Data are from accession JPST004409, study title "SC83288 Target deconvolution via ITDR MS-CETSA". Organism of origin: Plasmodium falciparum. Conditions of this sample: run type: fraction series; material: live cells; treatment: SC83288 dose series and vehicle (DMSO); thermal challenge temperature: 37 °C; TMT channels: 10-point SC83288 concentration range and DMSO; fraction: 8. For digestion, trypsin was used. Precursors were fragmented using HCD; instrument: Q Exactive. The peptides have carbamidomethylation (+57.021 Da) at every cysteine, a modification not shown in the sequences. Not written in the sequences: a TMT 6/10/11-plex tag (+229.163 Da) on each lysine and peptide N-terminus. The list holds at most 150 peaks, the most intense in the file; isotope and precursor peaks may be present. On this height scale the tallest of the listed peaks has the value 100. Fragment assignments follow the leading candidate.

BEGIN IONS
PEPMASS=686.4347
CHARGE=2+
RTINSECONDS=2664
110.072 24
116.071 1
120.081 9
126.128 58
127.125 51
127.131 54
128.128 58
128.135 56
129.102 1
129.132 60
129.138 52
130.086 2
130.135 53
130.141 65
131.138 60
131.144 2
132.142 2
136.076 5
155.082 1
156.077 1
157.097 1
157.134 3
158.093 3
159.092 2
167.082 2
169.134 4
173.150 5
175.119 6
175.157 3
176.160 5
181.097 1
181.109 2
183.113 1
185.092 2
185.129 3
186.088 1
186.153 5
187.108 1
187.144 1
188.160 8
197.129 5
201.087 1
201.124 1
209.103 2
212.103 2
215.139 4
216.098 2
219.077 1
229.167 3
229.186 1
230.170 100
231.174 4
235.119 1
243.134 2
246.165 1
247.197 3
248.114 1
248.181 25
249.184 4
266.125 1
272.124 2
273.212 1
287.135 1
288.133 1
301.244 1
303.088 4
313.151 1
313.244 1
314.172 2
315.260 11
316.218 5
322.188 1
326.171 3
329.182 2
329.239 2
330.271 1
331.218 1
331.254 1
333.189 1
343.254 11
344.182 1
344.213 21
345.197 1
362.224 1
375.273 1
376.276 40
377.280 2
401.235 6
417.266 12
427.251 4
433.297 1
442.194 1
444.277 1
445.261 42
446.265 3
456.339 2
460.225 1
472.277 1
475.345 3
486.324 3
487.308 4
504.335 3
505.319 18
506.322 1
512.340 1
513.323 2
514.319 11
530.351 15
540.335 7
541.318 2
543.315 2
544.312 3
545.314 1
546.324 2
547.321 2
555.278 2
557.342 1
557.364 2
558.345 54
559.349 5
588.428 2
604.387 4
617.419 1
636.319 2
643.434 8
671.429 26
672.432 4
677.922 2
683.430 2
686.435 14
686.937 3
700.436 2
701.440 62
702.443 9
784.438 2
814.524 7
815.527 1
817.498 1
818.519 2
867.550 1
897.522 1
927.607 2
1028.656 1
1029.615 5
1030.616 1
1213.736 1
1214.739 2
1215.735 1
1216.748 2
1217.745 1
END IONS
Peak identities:
mz,ion
376.276,y(1) +K
505.319,y(2) +E
604.387,y(3) +V
701.440,y(4) +P
814.524,y(5) +I
927.607,y(6) +L
1028.656,y(7) +T
344.213,b(1) +N
445.261,b(2) +T
558.345,b(3) +L
671.429,b(4) +I
867.550,b(6) +PV
487.308,y(2)-18
683.430,y(4)-18
427.251,b(2)-18
540.335,b(3)-18
541.318,b(3)-17
316.218,a(1)
417.266,a(2)
530.351,a(3)
643.434,a(4)
677.922,precursor-17^2
686.435,precursor^2
169.134,PV-28 internal
187.144,TL-28 internal
197.129,PV internal
215.139,TL internal
326.171,PVE internal
230.170,tag ion
126.128,reporter
127.125,reporter
127.131,reporter
128.128,reporter
128.135,reporter
129.132,reporter
129.138,reporter
130.135,reporter
130.141,reporter
131.138,reporter
131.144,reporter
132.142,reporter iso1
231.174,tag ion iso1
377.280,y(1) iso1
446.265,b(2) iso1
506.322,y(2) iso1
559.349,b(3) iso1
672.432,b(4) iso1
686.937,precursor^2 iso1
702.443,y(4) iso1
815.527,y(5) iso1
Peptide matches:
1. NTLIPVEK [99%]
Chemical formula: C57[13C]8H112N12[15N]2O17 | Precursor error: +0.7 ppm | Measured neutral mass: 1370.855 Da | Order taken from the database: none